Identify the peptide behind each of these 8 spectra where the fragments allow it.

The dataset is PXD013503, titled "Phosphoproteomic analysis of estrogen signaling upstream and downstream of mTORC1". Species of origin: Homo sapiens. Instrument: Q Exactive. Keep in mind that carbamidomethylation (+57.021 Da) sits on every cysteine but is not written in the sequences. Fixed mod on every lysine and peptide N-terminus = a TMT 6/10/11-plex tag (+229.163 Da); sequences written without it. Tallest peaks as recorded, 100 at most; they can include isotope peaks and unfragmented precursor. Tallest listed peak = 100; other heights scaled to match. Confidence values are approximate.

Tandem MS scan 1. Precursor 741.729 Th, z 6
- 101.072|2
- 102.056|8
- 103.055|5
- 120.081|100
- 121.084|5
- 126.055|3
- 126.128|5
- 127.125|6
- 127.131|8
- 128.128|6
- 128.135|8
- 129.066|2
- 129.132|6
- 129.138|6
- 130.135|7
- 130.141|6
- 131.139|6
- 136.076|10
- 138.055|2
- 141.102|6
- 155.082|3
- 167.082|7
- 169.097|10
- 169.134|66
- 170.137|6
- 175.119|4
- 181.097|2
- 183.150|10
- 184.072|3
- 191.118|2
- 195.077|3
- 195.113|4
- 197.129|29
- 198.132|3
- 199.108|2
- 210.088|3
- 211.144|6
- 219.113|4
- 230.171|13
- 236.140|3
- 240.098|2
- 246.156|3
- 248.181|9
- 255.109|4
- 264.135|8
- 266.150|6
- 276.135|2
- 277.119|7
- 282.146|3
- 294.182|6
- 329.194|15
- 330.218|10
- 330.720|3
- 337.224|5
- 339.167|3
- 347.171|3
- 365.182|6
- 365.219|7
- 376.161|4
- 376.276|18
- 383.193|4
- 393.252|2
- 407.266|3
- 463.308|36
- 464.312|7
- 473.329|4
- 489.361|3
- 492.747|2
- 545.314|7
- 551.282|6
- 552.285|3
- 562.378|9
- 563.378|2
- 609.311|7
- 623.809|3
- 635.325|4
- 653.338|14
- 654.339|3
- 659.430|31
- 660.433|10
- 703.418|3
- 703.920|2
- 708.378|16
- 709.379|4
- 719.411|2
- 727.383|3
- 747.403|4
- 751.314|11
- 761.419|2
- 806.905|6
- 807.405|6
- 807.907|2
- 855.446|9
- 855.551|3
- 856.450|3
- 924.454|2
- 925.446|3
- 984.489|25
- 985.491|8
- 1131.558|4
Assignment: no peptide assigned

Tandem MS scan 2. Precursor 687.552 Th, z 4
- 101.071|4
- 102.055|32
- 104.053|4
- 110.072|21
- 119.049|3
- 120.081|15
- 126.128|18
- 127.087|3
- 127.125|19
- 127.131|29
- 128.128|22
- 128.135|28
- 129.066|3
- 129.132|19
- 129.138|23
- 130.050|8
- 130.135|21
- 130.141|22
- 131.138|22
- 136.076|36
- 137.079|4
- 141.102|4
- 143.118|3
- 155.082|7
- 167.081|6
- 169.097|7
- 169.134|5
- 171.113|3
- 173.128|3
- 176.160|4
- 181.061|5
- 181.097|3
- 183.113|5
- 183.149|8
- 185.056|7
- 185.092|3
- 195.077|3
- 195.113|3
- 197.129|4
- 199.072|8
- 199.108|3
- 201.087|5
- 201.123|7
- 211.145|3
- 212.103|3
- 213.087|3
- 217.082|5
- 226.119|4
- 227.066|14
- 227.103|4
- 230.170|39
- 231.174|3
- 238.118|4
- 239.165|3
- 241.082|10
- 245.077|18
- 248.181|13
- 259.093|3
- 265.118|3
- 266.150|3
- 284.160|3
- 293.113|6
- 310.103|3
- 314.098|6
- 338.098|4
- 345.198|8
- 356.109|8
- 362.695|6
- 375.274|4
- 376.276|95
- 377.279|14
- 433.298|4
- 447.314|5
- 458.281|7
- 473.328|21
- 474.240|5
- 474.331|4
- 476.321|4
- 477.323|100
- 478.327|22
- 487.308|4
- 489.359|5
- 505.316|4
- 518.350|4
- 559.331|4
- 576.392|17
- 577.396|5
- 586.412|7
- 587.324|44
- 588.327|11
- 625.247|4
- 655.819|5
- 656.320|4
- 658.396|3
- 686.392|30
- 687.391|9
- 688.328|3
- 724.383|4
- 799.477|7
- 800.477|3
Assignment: DIEVLS[Phospho]EDT[Phospho]DYEEDEVTK
Assignment confidence: favoured
Competing matches: DIEVLS[Phospho]EDTDY[Phospho]EEDEVTK (outside chance)
These differ only in where the modification sits.
Labelled peaks (best match):
m/z 376.276: y(1)
m/z 477.323: y(2)
m/z 239.165: y(2)++
m/z 576.392: y(3)
m/z 345.198: b(1)
m/z 458.281: b(2)
m/z 587.324: b(3)
m/z 799.477: b(5)
m/z 559.331: a(3)
m/z 173.128: int(VT-CO)
m/z 183.113: int(VT-H2O)
m/z 201.123: int(VT)
m/z 217.082: int(ED-CO)
m/z 227.066: int(ED-H2O)
m/z 241.082: int(EE-H2O)
m/z 245.077: int(ED)
m/z 259.093: int(EE)
m/z 265.118: int(YE-CO)
m/z 293.113: int(YE)
m/z 102.055: immonium E
m/z 136.076: immonium Y
m/z 230.170: cleaved tag
m/z 126.128: tag reporter
m/z 127.125: tag reporter
m/z 127.131: tag reporter
m/z 128.128: tag reporter
m/z 128.135: tag reporter
m/z 129.132: tag reporter
m/z 129.138: tag reporter
m/z 130.135: tag reporter
m/z 130.141: tag reporter
m/z 131.138: tag reporter
m/z 137.079: immonium Y 13C
m/z 231.174: cleaved tag 13C
m/z 377.279: y(1) 13C
m/z 478.327: y(2) 13C
m/z 577.396: y(3) 13C
m/z 588.327: b(3) 13C
m/z 800.477: b(5) 13C

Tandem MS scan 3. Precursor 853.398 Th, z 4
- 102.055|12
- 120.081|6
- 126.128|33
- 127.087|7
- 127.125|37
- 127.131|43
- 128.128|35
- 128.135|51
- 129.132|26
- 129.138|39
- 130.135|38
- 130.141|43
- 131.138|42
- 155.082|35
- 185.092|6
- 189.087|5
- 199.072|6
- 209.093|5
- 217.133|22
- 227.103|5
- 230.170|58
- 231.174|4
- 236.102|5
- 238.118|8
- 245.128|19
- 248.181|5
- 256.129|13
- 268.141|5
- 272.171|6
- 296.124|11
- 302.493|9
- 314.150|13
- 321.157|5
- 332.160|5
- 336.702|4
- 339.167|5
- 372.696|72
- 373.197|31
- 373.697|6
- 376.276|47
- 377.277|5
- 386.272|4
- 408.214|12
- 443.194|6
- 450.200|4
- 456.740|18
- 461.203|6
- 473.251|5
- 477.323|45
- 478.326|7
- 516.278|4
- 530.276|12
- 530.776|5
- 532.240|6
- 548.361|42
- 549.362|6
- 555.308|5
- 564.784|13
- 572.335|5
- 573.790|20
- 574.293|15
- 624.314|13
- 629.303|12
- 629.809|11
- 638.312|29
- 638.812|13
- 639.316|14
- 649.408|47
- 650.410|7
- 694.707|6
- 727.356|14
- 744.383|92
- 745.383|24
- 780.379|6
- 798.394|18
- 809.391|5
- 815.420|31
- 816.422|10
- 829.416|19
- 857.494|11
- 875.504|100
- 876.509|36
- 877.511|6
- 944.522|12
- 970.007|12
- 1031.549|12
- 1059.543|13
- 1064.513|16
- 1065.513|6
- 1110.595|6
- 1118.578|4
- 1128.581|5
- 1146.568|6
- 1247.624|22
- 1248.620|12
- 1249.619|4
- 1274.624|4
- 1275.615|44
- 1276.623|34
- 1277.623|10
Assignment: unknown

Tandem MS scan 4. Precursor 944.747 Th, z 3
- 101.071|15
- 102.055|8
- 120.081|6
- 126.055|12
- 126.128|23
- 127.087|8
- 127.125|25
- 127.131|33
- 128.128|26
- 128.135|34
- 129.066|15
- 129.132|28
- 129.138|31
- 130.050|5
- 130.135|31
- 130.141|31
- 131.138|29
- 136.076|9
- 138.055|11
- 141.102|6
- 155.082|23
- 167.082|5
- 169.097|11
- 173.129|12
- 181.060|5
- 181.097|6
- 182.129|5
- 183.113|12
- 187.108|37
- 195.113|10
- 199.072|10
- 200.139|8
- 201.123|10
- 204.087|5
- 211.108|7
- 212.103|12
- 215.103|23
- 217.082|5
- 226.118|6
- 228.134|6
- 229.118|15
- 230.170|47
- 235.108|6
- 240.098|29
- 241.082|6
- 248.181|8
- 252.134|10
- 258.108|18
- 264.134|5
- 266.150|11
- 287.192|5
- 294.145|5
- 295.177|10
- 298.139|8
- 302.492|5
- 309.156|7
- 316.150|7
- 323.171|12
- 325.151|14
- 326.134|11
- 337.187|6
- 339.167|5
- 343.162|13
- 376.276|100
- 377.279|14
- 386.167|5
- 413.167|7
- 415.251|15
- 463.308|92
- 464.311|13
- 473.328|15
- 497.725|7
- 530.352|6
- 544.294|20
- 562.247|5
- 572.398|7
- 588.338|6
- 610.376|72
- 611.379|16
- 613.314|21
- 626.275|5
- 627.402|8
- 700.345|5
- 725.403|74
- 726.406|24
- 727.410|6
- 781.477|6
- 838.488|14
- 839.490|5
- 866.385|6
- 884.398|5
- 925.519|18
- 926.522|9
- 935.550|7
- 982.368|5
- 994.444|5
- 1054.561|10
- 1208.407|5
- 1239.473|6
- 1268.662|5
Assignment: GQES[Phospho]SS[Phospho]DQEQVDVESIDFSK
Assignment confidence: favoured
Competing matches: GQESS[Phospho]S[Phospho]DQEQVDVESIDFSK (outside chance); GQES[Phospho]S[Phospho]SDQEQVDVESIDFSK (outside chance)
These differ only in where the modification sits.
Labelled peaks (best match):
m/z 376.276: y(1)
m/z 463.308: y(2)
m/z 610.376: y(3)
m/z 725.403: y(4)
m/z 838.488: y(5)
m/z 925.519: y(6)
m/z 1054.561: y(7)
m/z 1268.662: y(9)
m/z 287.192: b(1)
m/z 415.251: b(2)
m/z 544.294: b(3)
m/z 1208.407: b(8)
m/z 613.314: b(4)-H3PO4
m/z 700.345: b(5)-H3PO4
m/z 982.368: b(7)-H3PO4
m/z 1239.473: b(9)-H3PO4
m/z 173.129: int(SI-CO)
m/z 183.113: int(SI-H2O)
m/z 187.108: int(VD-CO)
m/z 199.072: int(ES-H2O)
m/z 200.139: int(QV-CO)
m/z 201.123: int(SI)
m/z 211.108: int(VE-H2O)
m/z 215.103: int(VD)
m/z 217.082: int(ES)
m/z 228.134: int(QV)
m/z 229.118: int(VE)
m/z 235.108: int(FS)
m/z 240.098: int(QE-H2O)
m/z 258.108: int(QE)
m/z 298.139: int(VES-H2O)
m/z 316.150: int(VES)
m/z 343.162: int(QVD)
m/z 386.167: int(QEQ)
m/z 101.071: immonium Q
m/z 102.055: immonium E
m/z 120.081: immonium F
m/z 230.170: cleaved tag
m/z 126.128: tag reporter
m/z 127.125: tag reporter
m/z 127.131: tag reporter
m/z 128.128: tag reporter
m/z 128.135: tag reporter
m/z 129.132: tag reporter
m/z 129.138: tag reporter
m/z 130.135: tag reporter
m/z 130.141: tag reporter
m/z 131.138: tag reporter
m/z 377.279: y(1) 13C
m/z 464.311: y(2) 13C
m/z 611.379: y(3) 13C
m/z 726.406: y(4) 13C
m/z 727.410: y(4) 13C2
m/z 839.490: y(5) 13C
m/z 926.522: y(6) 13C

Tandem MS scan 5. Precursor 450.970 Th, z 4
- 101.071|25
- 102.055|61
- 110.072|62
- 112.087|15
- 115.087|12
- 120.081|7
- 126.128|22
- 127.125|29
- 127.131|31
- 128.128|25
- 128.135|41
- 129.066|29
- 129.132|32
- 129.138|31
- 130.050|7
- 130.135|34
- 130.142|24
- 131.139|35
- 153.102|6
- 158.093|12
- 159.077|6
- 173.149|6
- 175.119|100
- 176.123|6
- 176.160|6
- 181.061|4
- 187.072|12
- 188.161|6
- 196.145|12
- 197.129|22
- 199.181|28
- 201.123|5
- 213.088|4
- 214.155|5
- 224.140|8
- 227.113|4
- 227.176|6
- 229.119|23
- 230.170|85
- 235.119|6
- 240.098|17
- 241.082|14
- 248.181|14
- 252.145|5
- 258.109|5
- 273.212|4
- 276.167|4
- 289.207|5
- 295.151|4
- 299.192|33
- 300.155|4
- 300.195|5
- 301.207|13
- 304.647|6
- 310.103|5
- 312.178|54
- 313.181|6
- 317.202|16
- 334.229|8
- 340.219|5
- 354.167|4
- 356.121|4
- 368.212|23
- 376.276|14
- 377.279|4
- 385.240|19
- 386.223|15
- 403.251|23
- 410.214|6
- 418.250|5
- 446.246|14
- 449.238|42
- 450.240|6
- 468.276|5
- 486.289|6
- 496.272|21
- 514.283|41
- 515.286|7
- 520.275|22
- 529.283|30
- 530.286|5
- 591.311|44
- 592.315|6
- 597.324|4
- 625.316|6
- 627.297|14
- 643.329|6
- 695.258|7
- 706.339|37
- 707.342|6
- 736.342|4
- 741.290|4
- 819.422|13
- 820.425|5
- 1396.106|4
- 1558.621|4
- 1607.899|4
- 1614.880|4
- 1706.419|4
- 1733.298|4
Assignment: SS[Phospho]QEQLLDAAHHR
Assignment confidence: probable
Labelled peaks:
m/z 175.119: y(1)
m/z 312.178: y(2)
m/z 449.238: y(3)
m/z 520.275: y(4)
m/z 591.311: y(5)
m/z 706.339: y(6)
m/z 819.422: y(7)
m/z 410.214: y(7)++
m/z 317.202: b(1)
m/z 158.093: y(1)-NH3
m/z 295.151: y(2)-NH3
m/z 386.223: b(2)-H3PO4
m/z 514.283: b(3)-H3PO4
m/z 643.329: b(4)-H3PO4
m/z 736.342: b(11)-H2O++
m/z 289.207: a(1)
m/z 258.109: int(DAA)
m/z 300.155: int(LDA)
m/z 101.071: immonium Q
m/z 102.055: immonium E
m/z 110.072: immonium H
m/z 112.087: immonium R-NH3
m/z 230.170: cleaved tag
m/z 126.128: tag reporter
m/z 127.125: tag reporter
m/z 127.131: tag reporter
m/z 128.128: tag reporter
m/z 128.135: tag reporter
m/z 129.132: tag reporter
m/z 129.138: tag reporter
m/z 130.135: tag reporter
m/z 130.142: tag reporter
m/z 131.139: tag reporter
m/z 176.123: y(1) 13C
m/z 313.181: y(2) 13C
m/z 450.240: y(3) 13C
m/z 515.286: b(3)-H3PO4 13C
m/z 592.315: y(5) 13C
m/z 707.342: y(6) 13C
m/z 820.425: y(7) 13C

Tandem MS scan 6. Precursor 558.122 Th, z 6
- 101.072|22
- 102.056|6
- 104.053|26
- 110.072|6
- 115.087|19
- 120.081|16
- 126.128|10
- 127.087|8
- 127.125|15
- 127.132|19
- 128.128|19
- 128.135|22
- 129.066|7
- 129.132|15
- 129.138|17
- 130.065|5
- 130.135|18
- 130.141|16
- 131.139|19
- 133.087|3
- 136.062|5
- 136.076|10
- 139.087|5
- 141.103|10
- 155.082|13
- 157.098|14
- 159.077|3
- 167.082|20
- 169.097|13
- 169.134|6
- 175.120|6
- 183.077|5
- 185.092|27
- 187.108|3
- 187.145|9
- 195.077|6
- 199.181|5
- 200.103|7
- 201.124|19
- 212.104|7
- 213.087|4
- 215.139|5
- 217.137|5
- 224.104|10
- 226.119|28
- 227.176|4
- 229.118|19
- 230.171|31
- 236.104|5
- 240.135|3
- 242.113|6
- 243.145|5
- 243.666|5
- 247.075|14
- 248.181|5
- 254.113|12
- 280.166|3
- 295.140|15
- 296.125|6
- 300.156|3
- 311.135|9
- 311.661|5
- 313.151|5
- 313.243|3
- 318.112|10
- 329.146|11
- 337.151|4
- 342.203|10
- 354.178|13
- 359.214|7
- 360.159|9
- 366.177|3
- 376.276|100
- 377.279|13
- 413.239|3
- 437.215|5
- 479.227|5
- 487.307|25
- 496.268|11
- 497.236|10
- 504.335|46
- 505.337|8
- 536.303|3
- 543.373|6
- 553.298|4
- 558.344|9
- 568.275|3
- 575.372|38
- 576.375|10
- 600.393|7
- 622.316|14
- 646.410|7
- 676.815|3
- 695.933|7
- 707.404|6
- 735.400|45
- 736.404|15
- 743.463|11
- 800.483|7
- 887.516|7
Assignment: EHGS[Phospho]LPQQTTLLDLMDALPSSGPAAQK
Assignment confidence: probable
Labelled peaks:
m/z 376.276: y(1)
m/z 504.335: y(2)
m/z 575.372: y(3)
m/z 646.410: y(4)
m/z 743.463: y(5)
m/z 800.483: y(6)
m/z 887.516: y(7)
m/z 536.303: y(9)++
m/z 359.214: b(1)
m/z 496.268: b(2)
m/z 553.298: b(3)
m/z 487.307: y(2)-NH3
m/z 622.316: b(4)-H3PO4
m/z 311.661: b(4)-H3PO4++
m/z 735.400: b(5)-H3PO4
m/z 224.104: int(SGP-H2O)
m/z 226.119: int(GPA)
m/z 240.135: int(PAA)
m/z 242.113: int(SGP)
m/z 300.156: int(DAL)
m/z 313.151: int(SGPA)
m/z 318.112: int(MDA)
m/z 329.146: int(PSSG)
m/z 342.203: int(LLD)
m/z 354.178: int(PQQ)
m/z 360.159: int(DLM)
m/z 497.236: int(PSSGPA)
m/z 101.072: immonium Q
m/z 102.056: immonium E
m/z 104.053: immonium M
m/z 110.072: immonium H
m/z 230.171: cleaved tag
m/z 126.128: tag reporter
m/z 127.125: tag reporter
m/z 127.132: tag reporter
m/z 128.128: tag reporter
m/z 128.135: tag reporter
m/z 129.132: tag reporter
m/z 129.138: tag reporter
m/z 130.135: tag reporter
m/z 130.141: tag reporter
m/z 131.139: tag reporter
m/z 377.279: y(1) 13C
m/z 505.337: y(2) 13C
m/z 576.375: y(3) 13C
m/z 736.404: b(5)-H3PO4 13C

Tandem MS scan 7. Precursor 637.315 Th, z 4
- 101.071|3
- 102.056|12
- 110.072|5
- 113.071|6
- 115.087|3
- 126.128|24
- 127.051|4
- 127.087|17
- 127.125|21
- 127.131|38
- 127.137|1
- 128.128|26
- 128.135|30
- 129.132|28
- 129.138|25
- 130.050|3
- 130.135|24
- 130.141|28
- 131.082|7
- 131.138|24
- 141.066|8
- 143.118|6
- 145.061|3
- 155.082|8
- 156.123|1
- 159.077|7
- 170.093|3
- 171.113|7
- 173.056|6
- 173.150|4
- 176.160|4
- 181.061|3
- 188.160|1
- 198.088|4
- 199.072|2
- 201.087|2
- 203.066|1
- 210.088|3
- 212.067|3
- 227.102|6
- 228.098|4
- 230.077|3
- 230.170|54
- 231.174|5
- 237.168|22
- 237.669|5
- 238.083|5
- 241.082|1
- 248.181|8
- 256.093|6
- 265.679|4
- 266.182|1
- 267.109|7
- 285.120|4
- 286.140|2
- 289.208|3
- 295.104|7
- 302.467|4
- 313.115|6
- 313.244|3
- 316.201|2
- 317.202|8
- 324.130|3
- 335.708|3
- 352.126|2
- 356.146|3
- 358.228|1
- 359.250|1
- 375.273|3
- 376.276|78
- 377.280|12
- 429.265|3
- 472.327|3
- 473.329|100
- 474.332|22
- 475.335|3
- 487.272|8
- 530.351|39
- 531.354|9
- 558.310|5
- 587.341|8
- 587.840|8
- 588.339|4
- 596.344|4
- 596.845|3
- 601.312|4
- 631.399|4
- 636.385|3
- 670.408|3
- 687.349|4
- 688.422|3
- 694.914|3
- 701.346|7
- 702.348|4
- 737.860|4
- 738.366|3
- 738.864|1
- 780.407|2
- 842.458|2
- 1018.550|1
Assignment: not identified

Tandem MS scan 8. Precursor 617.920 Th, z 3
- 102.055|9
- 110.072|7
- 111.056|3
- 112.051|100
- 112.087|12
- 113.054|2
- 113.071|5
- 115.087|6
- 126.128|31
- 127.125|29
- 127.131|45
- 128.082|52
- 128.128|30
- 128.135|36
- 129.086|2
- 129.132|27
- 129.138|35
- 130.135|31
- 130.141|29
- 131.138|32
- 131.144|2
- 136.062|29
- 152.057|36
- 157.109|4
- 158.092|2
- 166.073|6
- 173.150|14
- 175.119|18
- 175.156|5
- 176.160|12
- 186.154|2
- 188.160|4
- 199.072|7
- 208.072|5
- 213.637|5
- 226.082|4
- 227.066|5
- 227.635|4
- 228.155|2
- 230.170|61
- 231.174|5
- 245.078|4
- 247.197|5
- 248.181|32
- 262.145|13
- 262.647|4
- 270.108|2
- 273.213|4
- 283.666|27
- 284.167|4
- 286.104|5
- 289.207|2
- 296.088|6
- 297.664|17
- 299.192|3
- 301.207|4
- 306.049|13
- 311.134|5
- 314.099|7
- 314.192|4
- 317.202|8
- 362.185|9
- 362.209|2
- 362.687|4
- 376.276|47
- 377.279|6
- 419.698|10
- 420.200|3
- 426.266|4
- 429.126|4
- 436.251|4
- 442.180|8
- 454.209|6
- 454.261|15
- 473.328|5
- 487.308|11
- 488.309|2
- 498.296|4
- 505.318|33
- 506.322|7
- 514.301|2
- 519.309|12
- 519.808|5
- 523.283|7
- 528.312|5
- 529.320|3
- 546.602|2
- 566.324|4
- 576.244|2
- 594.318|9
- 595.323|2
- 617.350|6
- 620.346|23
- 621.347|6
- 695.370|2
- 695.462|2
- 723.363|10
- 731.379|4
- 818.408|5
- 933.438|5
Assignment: SHS[Phospho]AEDS[Phospho]EDEK
Assignment confidence: secure
Labelled peaks:
m/z 376.276: y(1)
m/z 505.318: y(2)
m/z 620.346: y(3)
m/z 317.202: b(1)
m/z 454.261: b(2)
m/z 227.635: b(2)++
m/z 311.134: b(3)++
m/z 487.308: y(2)-H2O
m/z 731.379: y(4)-H2O
m/z 818.408: y(5)-H3PO4
m/z 933.438: y(6)-H3PO4
m/z 436.251: b(2)-H2O
m/z 523.283: b(3)-H3PO4
m/z 262.145: b(3)-H3PO4++
m/z 594.318: b(4)-H3PO4
m/z 297.664: b(4)-H3PO4++
m/z 723.363: b(5)-H3PO4
m/z 362.185: b(5)-H3PO4++
m/z 419.698: b(6)-H3PO4++
m/z 289.207: a(1)
m/z 426.266: a(2)
m/z 102.055: immonium E
m/z 110.072: immonium H
m/z 230.170: cleaved tag
m/z 126.128: tag reporter
m/z 127.125: tag reporter
m/z 127.131: tag reporter
m/z 128.128: tag reporter
m/z 128.135: tag reporter
m/z 129.132: tag reporter
m/z 129.138: tag reporter
m/z 130.135: tag reporter
m/z 130.141: tag reporter
m/z 131.138: tag reporter
m/z 131.144: tag reporter
m/z 231.174: cleaved tag 13C
m/z 262.647: b(3)-H3PO4++ 13C
m/z 362.687: b(5)-H3PO4++ 13C
m/z 377.279: y(1) 13C
m/z 420.200: b(6)-H3PO4++ 13C
m/z 488.309: y(2)-H2O 13C
m/z 506.322: y(2) 13C
m/z 595.323: b(4)-H3PO4 13C
m/z 621.347: y(3) 13C